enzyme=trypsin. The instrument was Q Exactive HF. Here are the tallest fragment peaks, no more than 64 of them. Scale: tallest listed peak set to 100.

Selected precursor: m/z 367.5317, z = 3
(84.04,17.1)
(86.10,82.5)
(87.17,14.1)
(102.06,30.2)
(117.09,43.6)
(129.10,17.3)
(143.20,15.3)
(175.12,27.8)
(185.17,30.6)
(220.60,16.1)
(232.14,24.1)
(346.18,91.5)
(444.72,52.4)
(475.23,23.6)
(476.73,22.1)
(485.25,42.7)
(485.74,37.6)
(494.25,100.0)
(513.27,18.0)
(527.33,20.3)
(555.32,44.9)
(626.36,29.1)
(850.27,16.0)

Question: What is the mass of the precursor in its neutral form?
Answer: 1099.573 Da, obtained as 3 × (m/z − 1.00728).

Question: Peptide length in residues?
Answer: 10 residues.

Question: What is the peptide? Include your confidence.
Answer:
- LVRGEAENGR [99%]

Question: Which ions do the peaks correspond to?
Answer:
84.04	Imm-E-H2O
86.10	Imm-L/I
102.06	Imm-E
175.12	y1
185.17	a2
232.14	y2
346.18	y3
444.72	y8^2
475.23	y4
485.25	y9-H2O^2
485.74	y9-NH3^2
494.25	y9^2
527.33	a5
555.32	b5
626.36	b6

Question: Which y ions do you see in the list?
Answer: y1, y2, y3, y4, y8 and y9.

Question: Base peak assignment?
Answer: The ion y9^2 accounts for m/z 494.25: the last 9 residues (VRGEAENGR), charge 2+.